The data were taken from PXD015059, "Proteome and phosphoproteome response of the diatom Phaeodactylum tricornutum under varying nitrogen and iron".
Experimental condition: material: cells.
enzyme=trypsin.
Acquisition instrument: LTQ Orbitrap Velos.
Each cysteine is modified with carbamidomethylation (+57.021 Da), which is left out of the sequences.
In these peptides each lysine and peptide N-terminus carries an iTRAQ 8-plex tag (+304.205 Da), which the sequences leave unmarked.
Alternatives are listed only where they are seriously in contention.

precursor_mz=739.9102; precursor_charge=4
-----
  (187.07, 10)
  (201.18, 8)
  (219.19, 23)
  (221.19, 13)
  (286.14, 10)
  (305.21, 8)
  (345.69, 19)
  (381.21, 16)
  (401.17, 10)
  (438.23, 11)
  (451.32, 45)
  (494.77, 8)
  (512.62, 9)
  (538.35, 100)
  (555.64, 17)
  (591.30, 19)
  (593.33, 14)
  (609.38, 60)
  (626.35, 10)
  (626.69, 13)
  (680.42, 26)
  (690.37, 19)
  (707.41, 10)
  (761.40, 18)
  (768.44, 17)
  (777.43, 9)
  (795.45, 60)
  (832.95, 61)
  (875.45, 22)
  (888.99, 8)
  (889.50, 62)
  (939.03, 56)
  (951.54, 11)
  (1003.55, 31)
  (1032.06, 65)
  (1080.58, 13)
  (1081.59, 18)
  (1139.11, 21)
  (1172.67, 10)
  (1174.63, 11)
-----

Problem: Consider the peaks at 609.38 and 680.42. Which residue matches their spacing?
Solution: The match is alanine (A): gap 71.04, residue mass 71.04.

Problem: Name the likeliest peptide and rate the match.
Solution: DGNVANIDKELVEGVDAASK
Match probability: 99%

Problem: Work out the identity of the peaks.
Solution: 451.32 [y1 +K]; 538.35 [y2 +S]; 609.38 [y3 +A]; 680.42 [y4 +A]; 795.45 [y5 +D]; 951.54 [y7 +GV]; 1080.58 [y8 +E]; 591.30 [b3 +DGN]; 690.37 [b4 +V]; 761.40 [b5 +A]; 875.45 [b6 +N]; 768.44 [b9^2 +IDK]; 832.95 [b10^2 +E]; 889.50 [b11^2 +L]; 939.03 [b12^2 +V]; 1003.55 [b13^2 +E]; 1032.06 [b14^2 +G]; 1081.59 [b15^2 +V]; 1139.11 [b16^2 +D]; 1174.63 [b17^2 +A]; 777.43 [y5-18]; 187.07 [int EG]; 286.14 [int VEG]; 401.17 [int EGVD]; 305.21 [whole tag]

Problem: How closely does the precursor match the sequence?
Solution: The deviation from the calculated m/z of 739.9143 is -5.5 ppm.

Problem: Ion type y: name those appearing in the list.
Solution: y1, y2, y3, y4, y5, y7 and y8.